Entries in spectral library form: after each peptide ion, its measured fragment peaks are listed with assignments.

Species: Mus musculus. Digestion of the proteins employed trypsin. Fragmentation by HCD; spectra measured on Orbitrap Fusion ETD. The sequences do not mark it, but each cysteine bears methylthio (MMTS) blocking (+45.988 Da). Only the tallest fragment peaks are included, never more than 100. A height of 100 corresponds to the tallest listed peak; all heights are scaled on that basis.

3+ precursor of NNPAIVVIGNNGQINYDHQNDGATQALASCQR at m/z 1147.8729
129.102 14
169.097 27 internal PA
173.574 63
173.592 13
175.119 13 y_1
184.072 12
212.066 10 b_2-NH3
229.093 43 b_2
261.156 22
282.180 41 internal PAI
309.119 15 b_3-NH3
326.147 27 b_3
360.224 16
363.127 10
369.186 10 a_4
380.157 44 b_4-NH3
381.249 36 internal PAIV
397.183 63 b_4
452.175 12 y_3
471.262 10
480.321 26 internal PAIVV
489.269 16
493.241 39 b_5-NH3
510.267 49 b_5
524.244 10
539.208 23 y_4
590.315 24
592.308 30 b_6-NH3
609.336 37 b_6
610.241 39 y_5
622.282 28
691.381 13 b_7-NH3
703.395 11
708.409 18 b_7
723.329 24 y_6
751.401 13
765.402 10
794.365 22 y_7
821.493 12 b_8
823.371 12 y_15++
823.856 11
903.513 10
922.424 15 y_8
931.304 13
943.464 17
943.974 41
1002.527 12
1019.939 20
1023.476 16 y_9
1029.993 11
1035.492 13
1059.356 11
1073.542 11
1075.971 16 y_19++
1104.540 12
1120.571 9
1129.591 19
1130.561 57
1131.512 10
1138.525 12
1139.045 27
1139.520 38
1140.004 26 y_20++
1149.596 9
1151.528 63 y_11
1168.507 15 y_21++
1225.536 13 y_22++
1235.665 14
1264.461 11
1266.553 15 y_12
1274.566 9
1282.548 11 y_23++
1294.542 13
1302.565 24 y_24-NH3++
1311.062 57 y_24++
1311.570 100 y_24++ iso1
1347.671 10
1351.088 10
1359.098 23 y_25-NH3++
1363.727 16
1367.609 38 y_25++
1368.109 78 y_25++ iso1
1380.591 26 y_13
1391.513 10
1408.637 12 y_26-NH3++
1409.143 24 y_26-NH3++ iso1
1417.144 33 y_26++
1417.648 81 y_26++ iso1
1458.165 17 y_27-NH3++
1466.688 28 y_27++
1467.180 61 y_27++ iso1
1501.788 11 b_15-NH3
1508.665 17 y_14
1523.721 24
1524.185 11
1607.774 13
1608.243 10
1645.720 25 y_15
1646.744 15
1704.749 10
Reliability: 99%

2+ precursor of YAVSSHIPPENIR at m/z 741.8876
126.700 2
129.102 4
131.788 2
136.076 6 Y immonium
136.086 2
147.112 3
173.575 24
175.119 7 y_1
200.138 4
201.124 3
207.112 4 a_2
216.098 16
217.842 3
223.155 5
228.134 3
235.107 6 b_2
251.151 4
253.093 5
285.303 2
311.176 3
366.176 6
387.196 3
402.247 5 y_3
466.245 4
477.243 8
530.418 3
576.309 5
577.321 15
581.265 6
589.300 4
589.809 5
617.302 7 a_6
627.284 4 b_6-H2O
628.364 3
629.297 3
644.266 10
645.301 15 b_6
659.318 4
689.394 9
694.363 6
708.375 6 y_6-NH3
713.446 10
714.459 4
724.384 5
725.396 100 y_6
730.393 6 a_7
738.400 6
758.383 14 b_7
788.466 10
838.480 16 y_7
901.549 15
939.459 3
940.456 7
965.532 3
975.544 8 y_8
1016.579 20
1062.588 5 y_9
1149.608 8 y_10
1150.595 4
1153.635 13
1154.624 6
1155.651 3
1177.610 14
1306.660 4
Reliability: 99%

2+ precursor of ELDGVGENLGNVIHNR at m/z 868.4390
120.081 2
129.102 5
135.845 3
170.866 2
173.575 33
175.119 11 y_1
191.066 3
197.129 9
199.164 2
215.139 11 a_2
225.124 8 b_2-H2O
244.131 4
272.126 5 internal DGV
289.162 16 y_2
297.181 3
301.113 3 internal GEN
340.150 10 b_3-H2O
340.986 3
397.172 16 b_4-H2O
401.167 5
409.196 4 y_3-NH3
414.199 3 internal GENL
415.185 8 b_4
426.222 38 y_3
450.236 6
458.190 4
468.248 11
486.259 9
496.246 7 b_5-H2O
539.307 24 y_4
549.296 3
553.266 4 b_6-H2O
571.271 3 b_6
603.306 4 y_11-NH3++
611.821 10 y_11++
638.376 11 y_5
667.308 3
668.325 5
681.355 6 y_13-NH3++
682.329 3
684.336 3
689.866 11 y_13++
738.861 5 y_14-NH3++
747.374 7 y_14++
752.417 8 y_6
792.420 5 y_7-NH3
809.439 64 y_7
850.431 7
859.439 12 precursor-H2O++
859.934 23 precursor-NH3++
909.424 5 b_9-H2O
922.526 18 y_8
927.426 5
1019.540 8 y_9-NH3
1036.566 33 y_9
1165.609 17 y_10
1179.546 4
1205.606 17 y_11-NH3
1222.633 100 y_11
1233.591 3
1321.691 6 y_12
1378.718 9 y_13
1493.748 7 y_14
1494.731 7
Reliability: 99%